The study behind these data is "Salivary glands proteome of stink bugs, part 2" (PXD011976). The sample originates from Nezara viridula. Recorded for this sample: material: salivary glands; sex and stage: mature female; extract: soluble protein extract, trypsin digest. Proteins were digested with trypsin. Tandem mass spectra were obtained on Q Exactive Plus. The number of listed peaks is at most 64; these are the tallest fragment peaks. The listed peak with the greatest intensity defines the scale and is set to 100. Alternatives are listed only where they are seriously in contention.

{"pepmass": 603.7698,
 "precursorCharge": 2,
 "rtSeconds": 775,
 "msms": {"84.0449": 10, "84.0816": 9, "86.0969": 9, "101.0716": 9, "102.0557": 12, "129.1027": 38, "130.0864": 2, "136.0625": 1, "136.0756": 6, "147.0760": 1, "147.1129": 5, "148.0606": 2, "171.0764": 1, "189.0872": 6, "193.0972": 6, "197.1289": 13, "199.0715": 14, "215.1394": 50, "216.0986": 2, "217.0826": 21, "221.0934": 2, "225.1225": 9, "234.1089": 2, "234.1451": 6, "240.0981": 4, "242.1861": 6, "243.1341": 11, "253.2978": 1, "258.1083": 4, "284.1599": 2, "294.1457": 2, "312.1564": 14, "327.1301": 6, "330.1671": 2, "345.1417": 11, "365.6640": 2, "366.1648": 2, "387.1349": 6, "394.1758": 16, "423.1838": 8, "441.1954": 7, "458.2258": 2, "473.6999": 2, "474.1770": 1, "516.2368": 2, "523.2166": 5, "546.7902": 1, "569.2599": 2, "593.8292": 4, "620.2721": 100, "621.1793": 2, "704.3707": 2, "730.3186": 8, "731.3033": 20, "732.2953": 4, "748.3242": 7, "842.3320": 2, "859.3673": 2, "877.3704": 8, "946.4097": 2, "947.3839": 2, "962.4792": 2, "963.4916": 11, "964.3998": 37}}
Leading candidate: ELSEQPEC[+57.0215]SK
ID confidence: 99%
Molecular formula: C48H79N13O21S | Precursor error: +1.3 ppm | Share of listed intensity explained: 84% | Bonds covered: 8 of 9 | Source protein: Microtubule-associated protein futsch (NEZAVI_LOCUS12962, A0A9P0MW33) | Location: 3777-3786 | Organism: Nezara viridula | Neutral mass: 1205.525 Da | Order not shown by the fragments: E1-L2
Ions assigned: imm. E-H2O at 84.0449, imm. K-NH3 at 84.0816, imm. L/I at 86.0969, imm. Q at 101.0716, a1 at 102.0557, y1-H2O at 129.1027, y1-NH3 at 130.0864, y1 at 147.1129, int(SE-CO) at 189.0872, int(SE-H2O) at 199.0715, a2 at 215.1394, int(SE) at 217.0826, b2-H2O at 225.1225, y2 at 234.1451, int(EQ-H2O) at 240.0981, b2 at 243.1341, int(EQ) at 258.1083, b3-H2O at 312.1564, int(SEQ-H2O) at 327.1301, b3 at 330.1671, int(SEQ) at 345.1417, y6-H2O(2+) at 365.6640, int(PEC[+57.0215]) at 387.1349, y3 at 394.1758, b4-H2O at 441.1954, int(LSEQ) at 458.2258, y8-H2O(2+) at 473.6999, y4 at 523.2166, b5-H2O at 569.2599, y5 at 620.2721, y6-H2O at 730.3186, y6-NH3 at 731.3033, y6 at 748.3242, y7-H2O at 859.3673, y7 at 877.3704, y8-NH3 at 947.3839, y8 at 964.3998